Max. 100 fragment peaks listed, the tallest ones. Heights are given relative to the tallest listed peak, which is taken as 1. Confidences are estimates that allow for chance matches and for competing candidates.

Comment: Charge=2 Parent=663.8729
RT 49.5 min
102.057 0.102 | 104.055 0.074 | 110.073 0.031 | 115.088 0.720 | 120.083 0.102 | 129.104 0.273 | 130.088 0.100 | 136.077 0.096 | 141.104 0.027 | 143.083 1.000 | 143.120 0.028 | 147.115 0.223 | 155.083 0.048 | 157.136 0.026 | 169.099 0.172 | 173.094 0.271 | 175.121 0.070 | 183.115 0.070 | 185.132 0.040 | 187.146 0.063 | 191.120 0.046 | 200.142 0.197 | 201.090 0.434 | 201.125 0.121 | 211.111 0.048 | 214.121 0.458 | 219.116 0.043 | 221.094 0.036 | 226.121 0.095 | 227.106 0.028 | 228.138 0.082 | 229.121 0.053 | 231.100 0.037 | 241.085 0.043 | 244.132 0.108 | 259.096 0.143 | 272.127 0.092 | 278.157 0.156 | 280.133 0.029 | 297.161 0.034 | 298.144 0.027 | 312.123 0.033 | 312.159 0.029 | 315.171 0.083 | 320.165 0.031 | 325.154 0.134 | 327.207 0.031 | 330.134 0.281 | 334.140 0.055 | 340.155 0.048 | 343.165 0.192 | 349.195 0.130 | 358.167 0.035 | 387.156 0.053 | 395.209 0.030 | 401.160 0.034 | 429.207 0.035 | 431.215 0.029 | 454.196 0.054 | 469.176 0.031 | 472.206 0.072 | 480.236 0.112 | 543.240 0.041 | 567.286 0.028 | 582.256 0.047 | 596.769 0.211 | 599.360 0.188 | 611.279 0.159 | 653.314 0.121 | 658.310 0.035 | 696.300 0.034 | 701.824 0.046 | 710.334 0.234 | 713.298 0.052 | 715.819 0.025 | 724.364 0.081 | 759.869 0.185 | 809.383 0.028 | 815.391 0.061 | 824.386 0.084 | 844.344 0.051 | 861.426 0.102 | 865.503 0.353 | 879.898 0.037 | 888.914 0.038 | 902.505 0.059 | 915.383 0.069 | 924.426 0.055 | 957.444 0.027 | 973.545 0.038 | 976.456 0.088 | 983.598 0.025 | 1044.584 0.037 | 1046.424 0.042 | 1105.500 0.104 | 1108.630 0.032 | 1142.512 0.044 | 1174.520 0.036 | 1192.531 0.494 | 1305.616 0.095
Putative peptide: FADKPFLLGYR
How sure: good, 90%
Molecular formula: C65H95N15O15
Mass error: +13.6 ppm
Matched intensity: 8%
Bonds covered: 5 of 10
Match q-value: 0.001
Source protein: NADH-dependent flavin oxidoreductase (C122C_0275, A0A9Q3SXV0)
Taxon: Leuconostoc gasicomitatum
Measured neutral mass: 1325.731 Da
Matched peaks: 120.083 is immonium F, 136.077 is immonium Y, 175.121 is y1, 191.120 is a2, 219.116 is b2, 334.140 is b3, 395.209 is y3, 865.503 is y7, 1108.630 is y9
Likely co-fragmented peptide: AAAEEVNISEDHIMMAMK [z=3] - 143.083 is b2, 147.115 is y1, 214.121 is b3, 278.157 is y2, 343.165 is b4, 349.195 is y3, 480.236 is y4, 611.279 is y5, 724.364 is y6, 861.426 is y7, 976.456 is y8, 1105.500 is y9, 1192.531 is y10, 1305.616 is y11

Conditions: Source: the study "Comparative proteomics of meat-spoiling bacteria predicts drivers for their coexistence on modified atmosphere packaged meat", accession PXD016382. Enzyme: trypsin. The peptide ions were fragmented by HCD; the mass spectrometer was Q Exactive HF-X.